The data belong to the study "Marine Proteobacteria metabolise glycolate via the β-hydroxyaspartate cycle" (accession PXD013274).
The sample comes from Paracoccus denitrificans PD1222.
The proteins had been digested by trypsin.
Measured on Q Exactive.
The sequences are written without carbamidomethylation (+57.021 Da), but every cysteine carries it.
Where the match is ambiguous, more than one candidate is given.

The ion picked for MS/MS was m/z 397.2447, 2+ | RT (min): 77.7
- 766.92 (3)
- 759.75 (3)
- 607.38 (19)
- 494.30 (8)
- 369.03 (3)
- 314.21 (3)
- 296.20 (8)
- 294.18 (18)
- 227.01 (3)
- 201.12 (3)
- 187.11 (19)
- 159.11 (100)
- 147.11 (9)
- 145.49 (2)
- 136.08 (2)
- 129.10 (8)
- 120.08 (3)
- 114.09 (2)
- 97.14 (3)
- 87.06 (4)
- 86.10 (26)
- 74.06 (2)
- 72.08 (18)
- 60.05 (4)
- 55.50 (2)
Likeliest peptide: SVLSLFK
Reliability: almost certain, 98%
Lower-ranked matches: none found
PTMs: none; Molecular formula: C38H64N8O10; Precursor mass error: +0.4 ppm; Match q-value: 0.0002; From protein: CHAD domain containing protein (Pden_0072, A1AY45); Location: 247-253; Taxon: Paracoccus denitrificans; Precursor neutral mass: 792.475 Da
Fragment matches: y1+ 147.11 | y2+ 294.18 | y4+ 494.30 | y5+ 607.38 | b2+ 187.11 | y1-H2O+ 129.10 | a1+ 60.05 | a2+ 159.11 | internal LS 201.12 | internal LSL-H2O 296.20 | internal LSL 314.21 | imm V 72.08 | imm L/I 86.10 | imm F 120.08